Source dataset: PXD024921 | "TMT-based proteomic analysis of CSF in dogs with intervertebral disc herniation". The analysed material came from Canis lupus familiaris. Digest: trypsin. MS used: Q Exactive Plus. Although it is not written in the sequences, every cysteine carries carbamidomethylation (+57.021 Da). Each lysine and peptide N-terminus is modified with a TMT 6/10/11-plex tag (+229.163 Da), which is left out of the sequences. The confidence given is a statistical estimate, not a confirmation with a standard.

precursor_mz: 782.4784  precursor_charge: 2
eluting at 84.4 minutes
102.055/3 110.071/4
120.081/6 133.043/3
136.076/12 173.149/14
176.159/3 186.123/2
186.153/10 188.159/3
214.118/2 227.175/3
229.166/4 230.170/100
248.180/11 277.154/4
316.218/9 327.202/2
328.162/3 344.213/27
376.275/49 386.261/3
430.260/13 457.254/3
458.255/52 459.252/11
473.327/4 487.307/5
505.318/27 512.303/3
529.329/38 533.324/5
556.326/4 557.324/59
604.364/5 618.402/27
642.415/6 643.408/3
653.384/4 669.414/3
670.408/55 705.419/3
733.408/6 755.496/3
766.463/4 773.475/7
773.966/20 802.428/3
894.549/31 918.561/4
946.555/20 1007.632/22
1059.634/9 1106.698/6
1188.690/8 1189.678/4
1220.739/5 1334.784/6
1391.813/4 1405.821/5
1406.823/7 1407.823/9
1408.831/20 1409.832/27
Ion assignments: imm(E) (102.06), imm(Y) (136.08), int NV-CO (186.12), int NV (214.12), int IL (227.18), intact tag (230.17), int LY (277.15), a1 (316.22), int NVI (327.20), b1 (344.21), y1 (376.28), a2 (430.26), b2 (458.26), y2-H2O (487.31), y2 (505.32), a3 (529.33), b3 (557.32), y3 (618.40), a4 (642.42), b4-NH3 (653.38), b4 (670.41), b5-NH3 (766.46), p-H2O²⁺ (773.48), p-NH3²⁺ (773.97), y5 (894.55), a6 (918.56), b6 (946.56), y6 (1007.63), b7 (1059.63), y7 (1106.70), b8 (1188.69), y8 (1220.74)
Peptide matches:
1. NNVILYLEK	99%
PTMs: only the fixed ones
Calculated monoisotopic mass: 1562.9438 Da
Precursor mass error: -1.0 ppm
Backbone bonds with an ion: 7 of 8
Protein match: Complement C3 (C3, A0A8C0NYP3)
Position in protein: 1492-1500
Species: Canis lupus
Neutral mass: 1562.942 Da
Order not shown by the fragments: L5-Y6